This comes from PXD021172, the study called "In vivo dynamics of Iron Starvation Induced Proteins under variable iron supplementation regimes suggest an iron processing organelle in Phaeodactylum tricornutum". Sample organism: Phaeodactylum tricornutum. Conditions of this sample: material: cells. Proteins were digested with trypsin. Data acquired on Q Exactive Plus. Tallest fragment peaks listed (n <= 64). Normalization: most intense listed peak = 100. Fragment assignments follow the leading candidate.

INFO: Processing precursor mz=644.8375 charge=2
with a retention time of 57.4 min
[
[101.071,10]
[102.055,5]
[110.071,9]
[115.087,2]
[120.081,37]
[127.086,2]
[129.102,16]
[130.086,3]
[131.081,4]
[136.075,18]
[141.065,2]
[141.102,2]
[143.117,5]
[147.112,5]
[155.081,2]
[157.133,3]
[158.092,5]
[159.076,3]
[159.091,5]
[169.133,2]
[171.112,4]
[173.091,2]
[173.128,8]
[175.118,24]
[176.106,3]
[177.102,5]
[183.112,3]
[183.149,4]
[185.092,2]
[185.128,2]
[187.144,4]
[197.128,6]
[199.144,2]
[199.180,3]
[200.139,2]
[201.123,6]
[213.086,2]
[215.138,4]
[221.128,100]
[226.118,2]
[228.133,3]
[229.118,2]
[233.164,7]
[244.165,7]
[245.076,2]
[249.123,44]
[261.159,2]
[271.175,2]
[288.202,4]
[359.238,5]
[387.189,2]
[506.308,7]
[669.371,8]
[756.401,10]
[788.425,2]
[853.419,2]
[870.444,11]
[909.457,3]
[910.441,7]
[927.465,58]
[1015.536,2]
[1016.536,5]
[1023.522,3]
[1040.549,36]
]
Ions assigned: 175.12 y1; 288.20 y2; 359.24 y3; 506.31 y4; 669.37 y5; 756.40 y6; 870.44 y7; 927.47 y8; 1040.55 y9; 249.12 b2; 158.09 y1-NH3; 271.18 y2-NH3; 853.42 y7-NH3; 909.46 y8-H2O; 910.44 y8-NH3; 1023.52 y9-NH3; 221.13 a2; 143.12 int. IG-CO; 157.13 int. AL-CO; 171.11 int. IG; 185.13 int. AL; 233.16 int. FI-CO; 261.16 int. FI; 120.08 imm(F); 136.08 imm(Y)
Top hit: TFIGNSYFALR (secure)
Share of listed intensity explained: 73%
Protein: Ammonium transporter (PTTT1_LOCUS10125, A0A8J9X082)
Position in protein: 60-70